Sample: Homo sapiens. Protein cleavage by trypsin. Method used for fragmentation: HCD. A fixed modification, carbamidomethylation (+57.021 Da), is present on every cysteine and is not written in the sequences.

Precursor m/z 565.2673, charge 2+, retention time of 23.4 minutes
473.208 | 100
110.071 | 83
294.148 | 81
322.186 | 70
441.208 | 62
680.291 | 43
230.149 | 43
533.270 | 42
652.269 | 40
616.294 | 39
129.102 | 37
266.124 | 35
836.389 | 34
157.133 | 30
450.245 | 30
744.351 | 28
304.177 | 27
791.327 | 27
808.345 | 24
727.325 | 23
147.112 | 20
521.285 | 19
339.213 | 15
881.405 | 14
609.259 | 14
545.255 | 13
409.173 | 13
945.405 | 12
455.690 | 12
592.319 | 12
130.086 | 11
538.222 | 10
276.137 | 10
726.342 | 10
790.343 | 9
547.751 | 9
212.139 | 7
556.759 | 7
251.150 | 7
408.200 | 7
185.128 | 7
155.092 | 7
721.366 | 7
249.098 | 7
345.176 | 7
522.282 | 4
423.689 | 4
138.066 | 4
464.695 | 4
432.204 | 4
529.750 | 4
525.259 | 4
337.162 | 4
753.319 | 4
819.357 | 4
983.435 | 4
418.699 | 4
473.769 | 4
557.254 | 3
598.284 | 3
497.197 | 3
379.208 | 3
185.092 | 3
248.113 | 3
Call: ALHQAAEDM[+15.9949]K
Match probability: 0.99
Alternatives: nothing close
Modifications: oxidation on M9
Chemical formula: C46H76N14O17S
Theoretical neutral mass: 1128.5234 Da
Precursor error: -2.9 ppm
Explained intensity: 86%
Bond coverage: 9 of 9
From protein: Fatty acid desaturase 3 (FADS3, Q9Y5Q0)
Measured neutral mass: 1128.520 Da
Order not shown by the fragments: none
Fragment ions:
110.071 H immonium
129.102 y1-H2O
130.086 y1-NH3
147.112 y1
157.133 a2
185.128 b2
230.149 y2-CH4SO
251.150 LH internal
266.124 HQ internal
276.137 y2-H2O
294.148 y2
304.177 b3-H2O
322.186 b3
337.162 HQA internal
345.176 y3-CH4SO
379.208 LHQ internal
408.200 HQAA internal
409.173 y3
418.699 b8++
441.208 y8-CH4SO++
450.245 b4
464.695 y8-NH3++
473.208 y8++
521.285 b5
529.750 y9++
533.270 precursor-CH4SO++
538.222 y4
545.255 y5-CH4SO
556.759 precursor-NH3++
592.319 b6
609.259 y5
616.294 y6-CH4SO
680.291 y6
721.366 b7
744.351 y7-CH4SO
790.343 y7-H2O
791.327 y7-NH3
808.345 y7
819.357 b8-NH3
836.389 b8
881.405 y8-CH4SO
945.405 y8
983.435 b9